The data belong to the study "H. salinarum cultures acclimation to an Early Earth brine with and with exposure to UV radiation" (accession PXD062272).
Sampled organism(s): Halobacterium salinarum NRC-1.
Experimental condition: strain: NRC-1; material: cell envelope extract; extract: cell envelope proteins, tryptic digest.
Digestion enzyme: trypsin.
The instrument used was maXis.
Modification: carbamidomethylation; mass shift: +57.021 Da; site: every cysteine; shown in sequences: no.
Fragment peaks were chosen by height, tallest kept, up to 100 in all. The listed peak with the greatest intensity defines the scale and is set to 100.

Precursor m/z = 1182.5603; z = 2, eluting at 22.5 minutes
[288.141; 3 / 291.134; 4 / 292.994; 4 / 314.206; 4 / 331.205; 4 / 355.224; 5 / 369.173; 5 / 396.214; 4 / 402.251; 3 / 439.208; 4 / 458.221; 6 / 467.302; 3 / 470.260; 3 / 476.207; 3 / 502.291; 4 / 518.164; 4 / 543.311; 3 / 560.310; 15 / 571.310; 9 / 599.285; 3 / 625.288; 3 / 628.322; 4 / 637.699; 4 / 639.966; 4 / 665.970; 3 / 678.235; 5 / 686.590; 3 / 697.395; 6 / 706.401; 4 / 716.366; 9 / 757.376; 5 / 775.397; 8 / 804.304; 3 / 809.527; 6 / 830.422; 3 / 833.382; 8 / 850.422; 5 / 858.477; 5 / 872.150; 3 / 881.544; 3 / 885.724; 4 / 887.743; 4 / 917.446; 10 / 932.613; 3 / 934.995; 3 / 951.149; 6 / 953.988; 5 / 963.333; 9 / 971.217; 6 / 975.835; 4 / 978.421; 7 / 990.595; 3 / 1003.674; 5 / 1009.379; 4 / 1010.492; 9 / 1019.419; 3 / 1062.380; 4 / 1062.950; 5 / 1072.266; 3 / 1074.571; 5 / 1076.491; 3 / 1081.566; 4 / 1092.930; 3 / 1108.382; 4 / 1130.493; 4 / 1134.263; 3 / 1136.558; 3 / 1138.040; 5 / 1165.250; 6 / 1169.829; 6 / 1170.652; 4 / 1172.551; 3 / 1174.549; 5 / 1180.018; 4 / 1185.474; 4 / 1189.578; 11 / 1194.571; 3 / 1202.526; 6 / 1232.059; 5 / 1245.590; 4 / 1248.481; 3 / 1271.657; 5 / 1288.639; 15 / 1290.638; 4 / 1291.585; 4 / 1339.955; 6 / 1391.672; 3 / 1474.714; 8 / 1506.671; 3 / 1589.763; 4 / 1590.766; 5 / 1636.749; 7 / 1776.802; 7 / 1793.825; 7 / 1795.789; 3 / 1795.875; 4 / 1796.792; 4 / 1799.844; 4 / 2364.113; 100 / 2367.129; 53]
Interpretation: ADASLLGFDDAVDDTAGAVSAAVGR (confidence 0.99)
Modifications: none | Calculated mass: 2363.1241 Da | Precursor mass error: -7.6 ppm | Matched intensity: 40% | Source protein: TRAP-type transport system permease protein (VNG_0537C, Q9HRU7) | Protein positions: 579-603 | Protein's organism: Halobacterium salinarum | Stretches of unproven order: A1-S4, D10-A11, D14-T15, A16-V19, S20-A21, V23-R25
Labelled peaks:
314.206 → int(SLL)
331.205 → y3
402.251 → y4
458.221 → b5
543.311 → a6
560.310 → y6
571.310 → b6
628.322 → b7
757.376 → b8-H2O
775.397 → b8
858.477 → y10
1010.492 → y21 2+
1074.571 → y12
1076.491 → b11
1138.040 → y24-H2O 2+
1172.551 → y13-NH3
1189.578 → y13
1288.639 → y14
1474.714 → y16
1506.671 → b15
1589.763 → y17
1590.766 → y17 iso1
1776.802 → y19-NH3
1793.825 → y19
2364.113 → prec